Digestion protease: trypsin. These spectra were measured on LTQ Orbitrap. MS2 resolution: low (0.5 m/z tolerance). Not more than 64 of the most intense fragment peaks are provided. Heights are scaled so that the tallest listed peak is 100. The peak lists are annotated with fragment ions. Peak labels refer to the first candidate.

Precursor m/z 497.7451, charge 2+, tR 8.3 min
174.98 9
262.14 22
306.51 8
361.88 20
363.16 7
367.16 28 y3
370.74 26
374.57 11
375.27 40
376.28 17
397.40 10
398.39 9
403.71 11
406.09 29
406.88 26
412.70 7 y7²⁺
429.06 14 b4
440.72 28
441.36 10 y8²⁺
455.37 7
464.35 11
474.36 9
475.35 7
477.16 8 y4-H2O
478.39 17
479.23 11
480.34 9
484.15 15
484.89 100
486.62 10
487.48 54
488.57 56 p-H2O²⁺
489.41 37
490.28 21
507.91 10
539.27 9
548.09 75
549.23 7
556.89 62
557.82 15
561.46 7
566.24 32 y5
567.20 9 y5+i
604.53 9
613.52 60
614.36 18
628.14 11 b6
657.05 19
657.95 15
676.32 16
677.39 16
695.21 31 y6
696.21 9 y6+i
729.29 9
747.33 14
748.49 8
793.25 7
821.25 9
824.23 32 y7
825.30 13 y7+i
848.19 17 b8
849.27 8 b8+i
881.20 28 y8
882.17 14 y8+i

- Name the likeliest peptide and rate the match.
    LGEEAQGYK	99%

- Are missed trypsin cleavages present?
  Count: 0.

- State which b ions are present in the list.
  b4, b6 and b8.